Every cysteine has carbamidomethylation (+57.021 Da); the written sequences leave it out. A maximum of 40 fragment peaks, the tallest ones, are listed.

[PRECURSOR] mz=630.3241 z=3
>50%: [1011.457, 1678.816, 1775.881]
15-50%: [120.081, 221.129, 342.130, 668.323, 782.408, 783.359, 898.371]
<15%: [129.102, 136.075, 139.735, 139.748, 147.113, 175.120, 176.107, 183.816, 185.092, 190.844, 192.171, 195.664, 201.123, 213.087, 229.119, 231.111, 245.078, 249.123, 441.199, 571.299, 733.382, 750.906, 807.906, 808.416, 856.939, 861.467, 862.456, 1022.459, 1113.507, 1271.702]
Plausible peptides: {"IPDEVIDM[+15.9949]VKEETQVK": "90%"}
Elemental formula: C81H137N19O30S; Share of listed intensity explained: 41%; Observed mass: 1887.950 Da
Peak assignments: {"y1-H2O": 129.102, "y1": 147.113, "internal PDE": 342.130, "internal PDEV": 441.199, "y6": 733.382, "b7": 782.408, "y7": 861.467, "y14": 1678.816, "y15": 1775.881}

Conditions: Organisms in this study: Spodoptera frugiperda and Trichoplusia ni. Sample conditions: strain: High Five; material: cells; extract: tryptic peptides, high pH reversed-phase prefractionated; method: MaxQuant Andromeda peak list, HCD FTMS. Digestion was done with trypsin. Processing: isotope clusters collapsed and converted to charge 1; other peaks left as measured.